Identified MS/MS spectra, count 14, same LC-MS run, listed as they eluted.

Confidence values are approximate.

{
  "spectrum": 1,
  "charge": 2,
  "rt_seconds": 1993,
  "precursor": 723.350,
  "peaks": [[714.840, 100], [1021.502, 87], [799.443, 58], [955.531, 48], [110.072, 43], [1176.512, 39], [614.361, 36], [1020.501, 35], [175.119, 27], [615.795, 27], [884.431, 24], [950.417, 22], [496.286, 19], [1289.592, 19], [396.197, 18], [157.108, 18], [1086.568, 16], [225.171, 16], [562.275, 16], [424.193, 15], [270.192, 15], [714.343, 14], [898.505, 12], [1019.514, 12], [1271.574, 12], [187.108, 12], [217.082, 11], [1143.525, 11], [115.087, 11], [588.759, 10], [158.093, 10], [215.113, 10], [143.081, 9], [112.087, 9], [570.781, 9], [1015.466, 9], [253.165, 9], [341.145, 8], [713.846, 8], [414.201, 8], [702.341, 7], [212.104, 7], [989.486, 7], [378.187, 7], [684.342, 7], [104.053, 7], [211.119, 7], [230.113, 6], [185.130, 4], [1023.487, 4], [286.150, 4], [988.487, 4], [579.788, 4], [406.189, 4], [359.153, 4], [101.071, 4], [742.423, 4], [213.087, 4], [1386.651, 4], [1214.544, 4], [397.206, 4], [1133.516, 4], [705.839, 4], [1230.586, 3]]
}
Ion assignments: Q immonium (101.071), M immonium (104.053), R-17 immonium (112.087), y1-18 (157.108), y1-17 (158.093), y1 (175.119), y2-17 (215.113), b2-17 (253.165), b2 (270.192), y3-17 (286.150), internal LPEG (397.206), b4 (496.286), y5 (562.275), y11^2+ (588.759), b6 (684.342), p-18^2+ (714.343), p-17^2+ (714.840), b8 (884.431), y9 (950.417), b9 (1015.466), b10 (1143.525), y11 (1176.512), b12 (1271.574), y12 (1289.592)
Candidates, best first:
1. RLPEGMAEMQAGR (99%)

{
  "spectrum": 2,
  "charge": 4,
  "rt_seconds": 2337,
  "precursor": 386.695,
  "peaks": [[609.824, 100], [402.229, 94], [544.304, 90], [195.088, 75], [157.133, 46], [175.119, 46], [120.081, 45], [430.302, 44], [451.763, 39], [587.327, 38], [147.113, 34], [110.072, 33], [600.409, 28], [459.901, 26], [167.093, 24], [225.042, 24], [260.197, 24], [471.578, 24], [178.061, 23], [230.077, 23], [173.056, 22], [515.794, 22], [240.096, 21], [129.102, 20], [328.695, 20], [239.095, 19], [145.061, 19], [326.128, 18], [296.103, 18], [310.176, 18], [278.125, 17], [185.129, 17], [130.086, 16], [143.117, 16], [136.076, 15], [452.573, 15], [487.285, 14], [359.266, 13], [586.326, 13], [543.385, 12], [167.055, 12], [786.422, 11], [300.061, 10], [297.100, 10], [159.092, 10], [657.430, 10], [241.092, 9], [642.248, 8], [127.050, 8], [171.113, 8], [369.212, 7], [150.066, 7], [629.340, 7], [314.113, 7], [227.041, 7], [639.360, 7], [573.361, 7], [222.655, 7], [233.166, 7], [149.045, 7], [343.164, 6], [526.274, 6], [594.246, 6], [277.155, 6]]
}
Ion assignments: H immonium (110.072), F immonium (120.081), internal AV-28 (143.117), internal GH-28 (167.093), internal AV (171.113), y1 (175.119), internal GH (195.088), b3 (326.128), y5^2+ (328.695), y6^2+ (402.229), y7^2+ (451.763), y12^3+ (452.573), y13^3+ (471.578), y8^2+ (487.285), y9^2+ (515.794), y4-17 (526.274), y10^2+ (544.304), y11^2+ (609.824), y5-17 (639.360), b7 (642.248), y6-17 (786.422)
Candidates, best first:
1. MGHMGGAVFIRPDR (99%)
Likely interfering peptide: DGGLAVLK (2+), giving y1 (147.113), b2 (173.056), b3 (230.077), y2 (260.197), b4 (343.164), y3 (359.266), y4 (430.302), y5 (543.385), y6 (600.409), y7 (657.430)

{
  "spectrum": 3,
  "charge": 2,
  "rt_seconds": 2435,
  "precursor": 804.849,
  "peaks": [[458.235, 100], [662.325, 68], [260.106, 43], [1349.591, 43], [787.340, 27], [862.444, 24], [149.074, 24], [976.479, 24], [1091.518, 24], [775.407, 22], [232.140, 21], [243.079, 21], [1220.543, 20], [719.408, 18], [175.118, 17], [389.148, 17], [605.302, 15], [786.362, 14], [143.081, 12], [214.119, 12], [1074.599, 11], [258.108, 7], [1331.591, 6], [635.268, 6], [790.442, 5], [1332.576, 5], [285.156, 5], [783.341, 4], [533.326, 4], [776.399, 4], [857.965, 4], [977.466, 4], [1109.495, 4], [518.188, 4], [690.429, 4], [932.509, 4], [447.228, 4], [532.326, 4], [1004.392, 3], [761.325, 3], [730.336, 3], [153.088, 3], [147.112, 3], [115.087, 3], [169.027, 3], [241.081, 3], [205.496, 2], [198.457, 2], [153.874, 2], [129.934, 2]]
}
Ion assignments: y1 (175.118), y2 (232.140), b2-17 (243.079), internal QE (258.108), b2 (260.106), b3 (389.148), y4 (458.235), b4 (518.188), y5 (605.302), y6 (662.325), y7 (775.407), y8 (862.444), y9 (976.479), b9 (1004.392), y10 (1091.518), y11 (1220.543), y12-18 (1331.591), y12-17 (1332.576), y12 (1349.591)
Candidates, best first:
1. MQEEDNSIGFPEGR (99%)

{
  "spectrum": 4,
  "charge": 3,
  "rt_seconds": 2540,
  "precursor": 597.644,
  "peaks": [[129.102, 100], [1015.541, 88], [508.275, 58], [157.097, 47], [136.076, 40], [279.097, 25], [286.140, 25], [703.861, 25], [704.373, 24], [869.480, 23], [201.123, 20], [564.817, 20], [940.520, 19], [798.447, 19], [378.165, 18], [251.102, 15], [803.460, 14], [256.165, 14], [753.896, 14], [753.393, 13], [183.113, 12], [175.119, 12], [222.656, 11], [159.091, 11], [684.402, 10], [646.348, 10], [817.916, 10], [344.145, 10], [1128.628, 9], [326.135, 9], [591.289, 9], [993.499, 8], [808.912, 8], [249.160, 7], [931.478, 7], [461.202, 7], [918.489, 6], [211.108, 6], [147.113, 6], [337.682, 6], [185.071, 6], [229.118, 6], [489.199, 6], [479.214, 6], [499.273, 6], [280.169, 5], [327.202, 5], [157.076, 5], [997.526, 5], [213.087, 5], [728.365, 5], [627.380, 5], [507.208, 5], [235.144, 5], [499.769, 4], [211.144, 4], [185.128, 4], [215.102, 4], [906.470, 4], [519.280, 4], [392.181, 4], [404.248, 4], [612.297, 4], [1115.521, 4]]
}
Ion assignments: a2 (129.102), Y immonium (136.076), y1 (147.113), b2 (157.097), internal VE-28 (201.123), internal VE-18 (211.108), internal LP (211.144), internal PD (213.087), internal VD (215.102), internal VE (229.118), internal DY-28 (251.102), internal DY (279.097), b3 (286.140), internal EVD-18 (326.135), internal EVD (344.145), internal VDY (378.165), internal DYL (392.181), y3 (404.248), y9-18^2+ (499.273), internal EVDY (507.208), y9^2+ (508.275), y4 (519.280), y10^2+ (564.817), internal PDVGKD (612.297), y11^2+ (646.348), y12^2+ (703.861), y13^2+ (753.393), y13^2+ isotope (753.896), y7 (803.460), y14-18^2+ (808.912), y14^2+ (817.916), y8 (918.489), y9-18 (997.526), y9 (1015.541), y10 (1128.628)
Candidates, best first:
1. GVEVDYLPDVGKDKEK (99%)
Likely interfering peptide: AALAANGPLIER (2+), giving y1 (175.119), b3 (256.165), b4 (327.202), y5 (627.380), y6 (684.402), y7 (798.447), y8 (869.480), y9 (940.520)

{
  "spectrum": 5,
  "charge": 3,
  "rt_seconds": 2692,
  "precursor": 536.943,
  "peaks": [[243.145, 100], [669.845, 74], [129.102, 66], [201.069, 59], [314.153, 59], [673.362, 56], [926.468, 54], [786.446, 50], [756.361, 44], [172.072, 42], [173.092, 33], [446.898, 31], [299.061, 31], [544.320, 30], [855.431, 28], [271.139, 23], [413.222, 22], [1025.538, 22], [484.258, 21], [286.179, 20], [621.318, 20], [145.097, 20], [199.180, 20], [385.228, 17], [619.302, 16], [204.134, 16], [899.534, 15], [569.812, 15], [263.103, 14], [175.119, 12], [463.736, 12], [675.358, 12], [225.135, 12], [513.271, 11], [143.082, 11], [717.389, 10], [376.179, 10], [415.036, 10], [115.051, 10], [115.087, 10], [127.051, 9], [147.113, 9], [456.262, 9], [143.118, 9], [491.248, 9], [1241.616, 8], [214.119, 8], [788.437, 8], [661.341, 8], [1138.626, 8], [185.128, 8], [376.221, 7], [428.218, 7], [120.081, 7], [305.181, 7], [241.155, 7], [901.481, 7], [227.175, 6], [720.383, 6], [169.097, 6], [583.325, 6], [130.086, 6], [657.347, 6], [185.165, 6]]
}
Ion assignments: b2 (115.051), y1-18 (129.102), y1-17 (130.086), y1 (147.113), b3 (172.072), y2 (204.134), internal GGV (214.119), a4 (243.145), b4 (271.139), y3 (305.181), internal PCL (314.153), y4 (376.221), internal VPCL (413.222), y8^2+ (428.218), y9^2+ (463.736), internal PCLVA (484.258), y5 (491.248), y10^2+ (513.271), y11^2+ (569.812), internal PCLVAV (583.325), y6 (619.302), y12^2+ (621.318), y13^2+ (669.845), y7 (756.361), y8 (855.431), y9 (926.468), y10 (1025.538), y11 (1138.626), y12 (1241.616)
Candidates, best first:
1. GGGVPCLVAVHQDATGK (90%)

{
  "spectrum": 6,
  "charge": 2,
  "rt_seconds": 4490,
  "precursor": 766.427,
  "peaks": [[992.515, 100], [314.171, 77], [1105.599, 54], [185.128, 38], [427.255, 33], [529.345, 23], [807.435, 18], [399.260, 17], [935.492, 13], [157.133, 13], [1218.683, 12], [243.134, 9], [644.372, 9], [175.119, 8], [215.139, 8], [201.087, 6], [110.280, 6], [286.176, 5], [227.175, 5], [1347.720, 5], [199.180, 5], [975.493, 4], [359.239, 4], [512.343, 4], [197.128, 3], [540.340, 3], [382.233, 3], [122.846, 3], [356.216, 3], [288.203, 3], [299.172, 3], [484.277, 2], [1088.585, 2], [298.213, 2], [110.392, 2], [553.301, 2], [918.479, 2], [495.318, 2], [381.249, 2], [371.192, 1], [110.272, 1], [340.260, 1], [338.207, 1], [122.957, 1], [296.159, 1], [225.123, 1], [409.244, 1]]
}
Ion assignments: a2 (157.133), y1 (175.119), b2 (185.128), internal II-28 (199.180), internal AE (201.087), internal EI-28 (215.139), internal EI-18 (225.123), internal II (227.175), internal EI (243.134), a3 (286.176), y2 (288.203), b3-18 (296.159), internal LAI (298.213), internal IGQ (299.172), b3 (314.171), internal EII-18 (338.207), internal EII (356.216), y3 (359.239), a4 (399.260), b4-18 (409.244), b4 (427.255), a5 (512.343), y5 (529.345), b5 (540.340), y10^2+ (553.301), y6 (644.372), y7 (807.435), y8 (935.492), y9-17 (975.493), y9 (992.515), y10 (1105.599), y11 (1218.683), y12 (1347.720)
Candidates, best first:
1. LAEIIGQYDGLAIR (99%)

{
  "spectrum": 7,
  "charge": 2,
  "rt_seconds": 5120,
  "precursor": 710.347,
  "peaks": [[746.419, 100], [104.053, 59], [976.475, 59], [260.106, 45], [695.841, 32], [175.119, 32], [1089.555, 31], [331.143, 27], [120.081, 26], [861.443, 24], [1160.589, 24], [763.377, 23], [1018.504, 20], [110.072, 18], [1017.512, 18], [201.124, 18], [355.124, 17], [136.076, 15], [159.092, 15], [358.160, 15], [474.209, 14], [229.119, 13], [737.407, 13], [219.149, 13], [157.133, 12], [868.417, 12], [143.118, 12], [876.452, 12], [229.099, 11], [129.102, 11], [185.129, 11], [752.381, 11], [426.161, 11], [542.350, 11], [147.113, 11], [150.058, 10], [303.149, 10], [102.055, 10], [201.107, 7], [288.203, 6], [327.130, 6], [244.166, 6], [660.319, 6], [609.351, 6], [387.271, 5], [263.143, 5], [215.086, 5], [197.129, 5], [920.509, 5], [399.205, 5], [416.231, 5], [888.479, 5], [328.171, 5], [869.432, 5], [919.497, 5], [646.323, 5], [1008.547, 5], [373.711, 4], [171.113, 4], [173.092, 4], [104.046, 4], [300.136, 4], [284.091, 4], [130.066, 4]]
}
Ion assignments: M immonium (104.053), F immonium (120.081), internal AL-28 (157.133), y1 (175.119), internal AL (185.129), internal LD-28 (201.124), internal LD (229.119), b3 (260.106), y2 (288.203), a4 (303.149), b4 (331.143), y6^2+ (373.711), y3 (387.271), y11^2+ (646.323), y6 (746.419), y7 (861.443), y8 (976.475), y9 (1089.555), y10 (1160.589)
Candidates, best first:
1. AGMALDDPFDVIR (99%)

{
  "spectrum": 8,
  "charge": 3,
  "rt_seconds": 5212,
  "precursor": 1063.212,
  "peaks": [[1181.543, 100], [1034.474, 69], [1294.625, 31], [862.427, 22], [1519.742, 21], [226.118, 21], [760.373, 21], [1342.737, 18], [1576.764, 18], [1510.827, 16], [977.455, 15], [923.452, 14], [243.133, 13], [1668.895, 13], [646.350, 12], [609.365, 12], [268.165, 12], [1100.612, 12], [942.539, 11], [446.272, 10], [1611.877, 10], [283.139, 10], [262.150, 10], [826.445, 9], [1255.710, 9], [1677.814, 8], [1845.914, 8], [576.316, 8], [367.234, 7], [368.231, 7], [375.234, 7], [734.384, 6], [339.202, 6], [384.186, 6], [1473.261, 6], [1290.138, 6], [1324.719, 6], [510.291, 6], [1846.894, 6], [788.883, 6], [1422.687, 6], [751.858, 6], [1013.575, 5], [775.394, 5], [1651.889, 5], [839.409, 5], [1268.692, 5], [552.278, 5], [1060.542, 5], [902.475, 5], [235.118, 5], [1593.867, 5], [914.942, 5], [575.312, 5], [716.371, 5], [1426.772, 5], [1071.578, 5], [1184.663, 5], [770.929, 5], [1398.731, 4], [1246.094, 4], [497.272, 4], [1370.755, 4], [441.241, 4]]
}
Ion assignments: internal PQ (226.118), internal PH (235.118), b2 (243.133), y2 (262.150), internal PVA (268.165), internal GPQ (283.139), internal PQI (339.202), internal PVAV (367.234), y3 (375.234), internal TGPQ (384.186), y4 (446.272), b5 (510.291), internal PATGPQ (552.278), y5 (575.312), internal PHVEI (576.316), b6 (609.365), y6 (646.350), y14-17^2+ (751.858), y14^2+ (760.373), y7 (775.394), y15^2+ (788.883), y16^2+ (839.409), y8 (862.427), y18-17^2+ (914.942), y18^2+ (923.452), b9 (942.539), y9 (977.455), y10 (1034.474), b10 (1071.578), y11 (1181.543), b11 (1184.663), b12 (1255.710), y25^2+ (1290.138), y12 (1294.625), b13-18 (1324.719), b13 (1342.737), y13 (1422.687), y29^2+ (1473.261), b15 (1510.827), y14 (1519.742), y15 (1576.764), b16-18 (1593.867), b16 (1611.877), b17 (1668.895), y16 (1677.814), y18 (1845.914)
Candidates, best first:
1. IEPVAVPHVEIASPATGPQIFGDSEAEALSR (99%)

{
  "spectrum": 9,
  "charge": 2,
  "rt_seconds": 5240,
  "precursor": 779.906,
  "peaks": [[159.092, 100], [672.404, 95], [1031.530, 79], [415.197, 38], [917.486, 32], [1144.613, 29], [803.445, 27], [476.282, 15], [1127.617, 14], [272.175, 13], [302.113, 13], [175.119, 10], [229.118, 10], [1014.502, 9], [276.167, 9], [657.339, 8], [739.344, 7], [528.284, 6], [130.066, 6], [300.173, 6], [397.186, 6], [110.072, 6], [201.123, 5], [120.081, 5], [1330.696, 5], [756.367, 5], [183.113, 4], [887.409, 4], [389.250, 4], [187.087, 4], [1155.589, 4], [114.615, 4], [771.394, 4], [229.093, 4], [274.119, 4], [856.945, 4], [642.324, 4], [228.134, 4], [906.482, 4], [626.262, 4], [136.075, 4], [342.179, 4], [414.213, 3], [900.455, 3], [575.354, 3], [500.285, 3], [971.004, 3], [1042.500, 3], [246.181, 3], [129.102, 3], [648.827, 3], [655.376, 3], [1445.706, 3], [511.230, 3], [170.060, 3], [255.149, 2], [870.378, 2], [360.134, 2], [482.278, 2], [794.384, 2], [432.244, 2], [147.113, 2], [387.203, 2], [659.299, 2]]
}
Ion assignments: W immonium (159.092), y1 (175.119), a2 (201.123), internal LN (228.134), internal NN (229.093), b2 (229.118), internal WL-28 (272.175), internal DW-28 (274.119), y2 (276.167), internal WL (300.173), internal DW (302.113), internal LNN (342.179), internal NNM (360.134), a3 (387.203), y3 (389.250), b3-18 (397.186), internal WLN (414.213), b3 (415.197), y4 (476.282), a4 (500.285), b4 (528.284), y5 (575.354), b5 (642.324), y6-17 (655.376), y11-17^2+ (657.339), y6 (672.404), b6-17 (739.344), b6 (756.367), p-17^2+ (771.394), y7 (803.445), b7-17 (870.378), b7 (887.409), y8-17 (900.455), y8 (917.486), y9-17 (1014.502), y9 (1031.530), y10 (1144.613), y11 (1330.696)
Candidates, best first:
1. IDWLNNMPVSLTR (99%)

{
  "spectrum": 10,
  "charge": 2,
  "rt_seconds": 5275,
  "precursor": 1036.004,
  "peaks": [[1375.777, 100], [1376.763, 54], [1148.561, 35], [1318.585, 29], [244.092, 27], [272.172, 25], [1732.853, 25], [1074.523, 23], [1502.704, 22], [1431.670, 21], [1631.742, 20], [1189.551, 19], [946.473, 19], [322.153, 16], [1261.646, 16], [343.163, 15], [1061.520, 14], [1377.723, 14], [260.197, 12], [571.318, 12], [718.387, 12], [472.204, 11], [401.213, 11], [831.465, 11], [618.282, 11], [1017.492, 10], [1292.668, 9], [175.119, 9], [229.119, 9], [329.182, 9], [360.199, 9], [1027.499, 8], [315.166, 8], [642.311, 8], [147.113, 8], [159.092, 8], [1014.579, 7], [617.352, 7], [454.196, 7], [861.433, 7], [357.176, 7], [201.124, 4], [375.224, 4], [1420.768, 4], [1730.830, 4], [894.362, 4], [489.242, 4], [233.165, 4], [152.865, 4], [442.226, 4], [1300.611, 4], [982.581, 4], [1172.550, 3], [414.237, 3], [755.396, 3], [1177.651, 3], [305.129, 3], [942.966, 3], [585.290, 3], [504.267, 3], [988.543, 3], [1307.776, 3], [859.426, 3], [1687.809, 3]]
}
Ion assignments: y1 (147.113), W immonium (159.092), y2 (260.197), a2 (322.153), y3 (375.224), y4 (504.267), y5 (617.352), y15^2+ (861.433), b7 (894.362), y16^2+ (942.966), y9 (1014.579), p-17^2+ (1027.499), y10 (1177.651), y11 (1292.668), y12 (1420.768)
Candidates, best first:
1. WYADDKDYGNLLLEDLK (90%)

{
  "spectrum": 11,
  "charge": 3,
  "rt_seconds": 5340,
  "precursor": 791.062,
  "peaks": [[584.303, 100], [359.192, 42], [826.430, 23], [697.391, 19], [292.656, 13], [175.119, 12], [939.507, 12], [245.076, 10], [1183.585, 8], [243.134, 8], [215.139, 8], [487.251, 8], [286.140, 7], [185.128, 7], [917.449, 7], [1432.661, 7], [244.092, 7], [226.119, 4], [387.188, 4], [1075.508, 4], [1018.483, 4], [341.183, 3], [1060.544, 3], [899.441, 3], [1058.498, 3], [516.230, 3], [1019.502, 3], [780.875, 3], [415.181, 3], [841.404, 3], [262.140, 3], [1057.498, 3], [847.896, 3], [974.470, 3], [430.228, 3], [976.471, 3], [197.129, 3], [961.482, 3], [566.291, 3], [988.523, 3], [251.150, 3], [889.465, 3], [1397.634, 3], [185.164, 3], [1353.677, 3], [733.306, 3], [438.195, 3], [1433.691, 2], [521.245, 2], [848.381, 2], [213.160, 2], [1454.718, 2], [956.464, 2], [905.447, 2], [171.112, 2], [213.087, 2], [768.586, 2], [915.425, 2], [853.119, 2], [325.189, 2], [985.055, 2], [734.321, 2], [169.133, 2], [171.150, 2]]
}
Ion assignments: internal GL (171.112), b2 (185.128), internal LT-18 (197.129), internal PD (213.087), internal LT (215.139), internal PGA (226.119), internal EI (243.134), internal EN (244.092), internal DE (245.076), y2 (262.140), internal GLD (286.140), y6^2+ (292.656), y3-18 (341.183), y3 (359.192), internal TGLD (387.188), internal GLDE (415.181), y4 (430.228), internal PGAPD (438.195), y5 (487.251), y6-18 (566.291), y6 (584.303), y7 (697.391), y8 (826.430), y9 (939.507), b10 (1018.483), b11-18 (1057.498), b11-18 isotope (1058.498), b11 (1075.508), y11 (1183.585), y13 (1353.677), b14 (1432.661)
Candidates, best first:
1. ALTSMENGLTGLDEIEIPGAPDK (99%)

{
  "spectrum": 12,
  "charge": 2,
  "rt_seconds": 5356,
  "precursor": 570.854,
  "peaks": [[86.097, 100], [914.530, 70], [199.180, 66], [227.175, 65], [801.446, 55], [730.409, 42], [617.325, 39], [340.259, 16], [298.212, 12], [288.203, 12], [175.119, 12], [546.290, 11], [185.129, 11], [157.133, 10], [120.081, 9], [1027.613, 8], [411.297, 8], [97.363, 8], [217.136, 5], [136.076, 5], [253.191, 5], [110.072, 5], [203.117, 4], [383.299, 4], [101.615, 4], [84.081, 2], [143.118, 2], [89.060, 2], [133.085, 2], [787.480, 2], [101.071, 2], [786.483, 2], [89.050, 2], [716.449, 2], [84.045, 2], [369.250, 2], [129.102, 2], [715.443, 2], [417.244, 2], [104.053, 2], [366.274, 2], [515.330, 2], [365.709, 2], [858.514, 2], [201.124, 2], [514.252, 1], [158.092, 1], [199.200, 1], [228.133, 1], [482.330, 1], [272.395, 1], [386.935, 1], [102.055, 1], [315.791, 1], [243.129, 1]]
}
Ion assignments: E-18 immonium (84.045), L/I immonium (86.097), E immonium (102.055), internal LA-28 (157.133), y1-17 (158.092), y1 (175.119), internal LA (185.129), a2 (199.180), b2 (227.175), y2 (288.203), internal LLA (298.212), b3 (340.259), y6^2+ (365.709), internal LALA (369.250), a4 (383.299), b4 (411.297), y3 (417.244), y4 (546.290), y5 (617.325), y6 (730.409), y7 (801.446), y8 (914.530), y9 (1027.613)
Candidates, best first:
1. LLLALAEELR (99%)

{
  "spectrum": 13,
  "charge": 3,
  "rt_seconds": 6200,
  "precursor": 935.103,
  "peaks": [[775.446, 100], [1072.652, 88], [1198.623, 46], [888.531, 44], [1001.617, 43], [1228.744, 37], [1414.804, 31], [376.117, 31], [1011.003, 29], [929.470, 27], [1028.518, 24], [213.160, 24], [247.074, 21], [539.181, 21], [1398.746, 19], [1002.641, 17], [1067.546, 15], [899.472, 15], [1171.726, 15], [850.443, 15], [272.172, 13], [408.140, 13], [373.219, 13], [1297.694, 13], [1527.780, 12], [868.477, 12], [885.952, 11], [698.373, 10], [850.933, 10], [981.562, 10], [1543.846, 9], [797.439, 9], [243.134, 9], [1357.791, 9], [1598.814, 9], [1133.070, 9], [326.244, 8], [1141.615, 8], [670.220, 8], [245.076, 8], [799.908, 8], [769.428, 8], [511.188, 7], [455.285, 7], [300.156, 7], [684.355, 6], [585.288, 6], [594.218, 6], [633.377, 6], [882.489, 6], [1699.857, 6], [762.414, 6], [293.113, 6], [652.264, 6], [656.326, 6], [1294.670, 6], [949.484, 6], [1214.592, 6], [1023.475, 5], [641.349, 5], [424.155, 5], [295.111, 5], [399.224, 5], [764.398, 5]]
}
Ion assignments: b2 (247.074), y2 (272.172), internal GIE (300.156), y3 (373.219), b3 (376.117), internal VGIE (399.224), internal DEY (408.140), internal EYM (424.155), a4 (511.188), b4 (539.181), y5 (633.377), b5 (670.220), y6 (762.414), y13^2+ (764.398), y14^2+ (799.908), y15^2+ (850.443), y16^2+ (885.952), y7 (899.472), y17^2+ (929.470), y18^2+ (1011.003), y8 (1028.518), y19^2+ (1067.546), y20^2+ (1133.070), y10 (1198.623), y21^2+ (1214.592), y11 (1297.694), y12 (1398.746), y13 (1527.780), y14 (1598.814), y15 (1699.857)
Candidates, best first:
1. MDEYMLYSATAETVGIEHEFLTPR (99%)

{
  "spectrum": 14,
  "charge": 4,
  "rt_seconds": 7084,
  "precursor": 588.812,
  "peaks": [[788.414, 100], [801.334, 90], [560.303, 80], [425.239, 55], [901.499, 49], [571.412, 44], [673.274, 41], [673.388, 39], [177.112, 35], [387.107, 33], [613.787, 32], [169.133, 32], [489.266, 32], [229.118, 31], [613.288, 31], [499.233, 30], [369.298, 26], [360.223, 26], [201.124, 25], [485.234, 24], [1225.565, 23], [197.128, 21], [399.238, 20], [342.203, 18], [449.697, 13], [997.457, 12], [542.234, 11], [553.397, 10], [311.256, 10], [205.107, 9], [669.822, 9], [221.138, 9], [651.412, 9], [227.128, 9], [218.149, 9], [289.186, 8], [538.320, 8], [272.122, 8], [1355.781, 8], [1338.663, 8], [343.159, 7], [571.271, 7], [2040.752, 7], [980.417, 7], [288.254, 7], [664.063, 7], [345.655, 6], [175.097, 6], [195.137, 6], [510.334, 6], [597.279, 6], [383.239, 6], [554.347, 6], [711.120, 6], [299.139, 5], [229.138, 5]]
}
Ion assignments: internal PV-28 (169.133), internal PV (197.128), y2-17 (201.124), y2 (218.149), internal ID (229.118), internal AEA (272.122), y3 (289.186), internal IDL (342.203), internal AEAA (343.159), y4 (360.223), internal PVID (425.239), b8^2+ (449.697), y5 (489.266), b9^2+ (499.233), internal PVIDL (538.320), b5 (542.234), y6 (560.303), b11^2+ (613.288), b11^2+ isotope (613.787), b12^2+ (669.822), b6 (673.274), y7 (673.388), y8 (788.414), b7 (801.334), y9 (901.499), b9-17 (980.417), b9 (997.457), b11 (1225.565), b12 (1338.663), y13 (1355.781)
Candidates, best first:
1. FGHEAMQPVIDLIIDLAEAAAK (99%)

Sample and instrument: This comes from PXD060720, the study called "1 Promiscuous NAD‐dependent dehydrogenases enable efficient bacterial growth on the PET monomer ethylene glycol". Sample source (organism): Paracoccus denitrificans SD1. The peptides result from digestion with trypsin. These are HCD spectra acquired on Orbitrap Exploris 480.